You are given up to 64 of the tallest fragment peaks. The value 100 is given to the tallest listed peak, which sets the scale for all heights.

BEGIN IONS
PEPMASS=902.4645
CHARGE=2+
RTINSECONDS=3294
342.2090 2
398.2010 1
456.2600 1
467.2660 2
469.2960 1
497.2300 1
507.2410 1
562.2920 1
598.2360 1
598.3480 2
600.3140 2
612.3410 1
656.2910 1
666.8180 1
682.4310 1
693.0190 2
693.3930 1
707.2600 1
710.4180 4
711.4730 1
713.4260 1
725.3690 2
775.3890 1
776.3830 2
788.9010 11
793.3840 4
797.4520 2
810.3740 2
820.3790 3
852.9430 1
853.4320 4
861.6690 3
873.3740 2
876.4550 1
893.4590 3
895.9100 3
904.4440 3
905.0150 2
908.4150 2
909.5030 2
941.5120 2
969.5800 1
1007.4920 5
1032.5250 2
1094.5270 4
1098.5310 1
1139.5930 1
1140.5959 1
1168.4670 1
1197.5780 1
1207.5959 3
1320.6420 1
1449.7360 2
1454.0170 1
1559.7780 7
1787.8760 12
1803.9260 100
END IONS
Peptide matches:
  VQQLQISVDQHGD[-18.0106]NLK [75%]
Fragment annotation:
693.3930	b6-NH3
710.4180	b6
775.3890	y7-H2O
776.3830	y7-NH3
788.9010	y14^2+
793.3840	y7
797.4520	b7
852.9430	y15^2+
893.4590	precursor-H2O^2+
908.4150	y8
1007.4920	y9
1094.5270	y10
1139.5930	b10
1140.5959	b10 iso1
1207.5959	y11
1559.7780	y14-NH3
1803.9260	precursor

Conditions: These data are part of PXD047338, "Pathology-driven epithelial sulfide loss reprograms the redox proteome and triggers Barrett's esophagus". The sample derives from Homo sapiens. The sample: material: esophageal biopsy. Cleaved with trypsin. Source instrument: timsTOF Pro 2.